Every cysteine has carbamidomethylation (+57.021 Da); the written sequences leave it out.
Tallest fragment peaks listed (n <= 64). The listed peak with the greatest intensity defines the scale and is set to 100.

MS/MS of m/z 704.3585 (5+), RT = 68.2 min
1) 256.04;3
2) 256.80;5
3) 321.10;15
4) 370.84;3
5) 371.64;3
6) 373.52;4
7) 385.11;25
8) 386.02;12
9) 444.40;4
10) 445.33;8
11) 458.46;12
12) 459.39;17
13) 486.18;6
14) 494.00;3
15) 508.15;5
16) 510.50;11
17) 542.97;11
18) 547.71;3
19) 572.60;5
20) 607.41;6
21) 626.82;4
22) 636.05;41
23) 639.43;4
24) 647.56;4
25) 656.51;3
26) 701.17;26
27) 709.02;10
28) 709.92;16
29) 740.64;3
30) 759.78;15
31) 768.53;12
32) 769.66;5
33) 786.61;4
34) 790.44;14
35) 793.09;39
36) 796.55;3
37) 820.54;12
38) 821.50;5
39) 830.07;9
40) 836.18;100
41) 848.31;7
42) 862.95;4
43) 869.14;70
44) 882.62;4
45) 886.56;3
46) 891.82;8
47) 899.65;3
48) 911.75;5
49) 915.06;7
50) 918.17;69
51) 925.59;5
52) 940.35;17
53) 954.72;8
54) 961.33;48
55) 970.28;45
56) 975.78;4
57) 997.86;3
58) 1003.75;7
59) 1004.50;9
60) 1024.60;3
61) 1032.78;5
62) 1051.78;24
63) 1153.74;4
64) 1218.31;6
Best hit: RSEHEEFVEVGRLAPSDYFGEIALLMNRPR
Match probability: 99%
Molecular formula: C155H241N45O47S
Theoretical neutral mass: 3516.7572 Da
Share of listed intensity explained: 40%
Cleavages seen: 16 of 29
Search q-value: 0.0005
Protein's organism: Pogona vitticeps
Peak identities: 786.61 y6+, 899.65 y7+, 709.02 y12++, 790.44 y13++, 891.82 y15++, 940.35 y16++, 975.78 y17++, 759.78 y20+++, 373.52 b3+, 510.50 b4+, 639.43 b5+, 768.53 b6+, 385.11 b6++, 458.46 b7++, 572.60 b9++, 820.54 b14++, 869.14 b15++, 970.28 b17++, 1051.78 b18++, 1153.74 b20++, 1218.31 b21++, 656.51 y5-NH3+, 701.17 prec-H2O^5, 769.66 b6+ 13C

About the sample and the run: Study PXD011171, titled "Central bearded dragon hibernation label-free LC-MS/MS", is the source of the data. The sample was obtained from Pogona vitticeps. The study profiles transcriptome and proteome changes across the hibernation season in a reptile, the central bearded dragon. Brain, heart and skeletal muscle were taken from three male animals per time point; proteomics compared late hibernation with 2 months post-arousal using label-free quantification. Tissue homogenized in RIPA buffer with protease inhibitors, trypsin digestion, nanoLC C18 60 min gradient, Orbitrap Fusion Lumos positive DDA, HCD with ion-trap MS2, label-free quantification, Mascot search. enzyme=trypsin. Mass spectrometer used: Orbitrap Fusion Lumos. Fragments were measured at unit resolution, so match them within 0.5 m/z.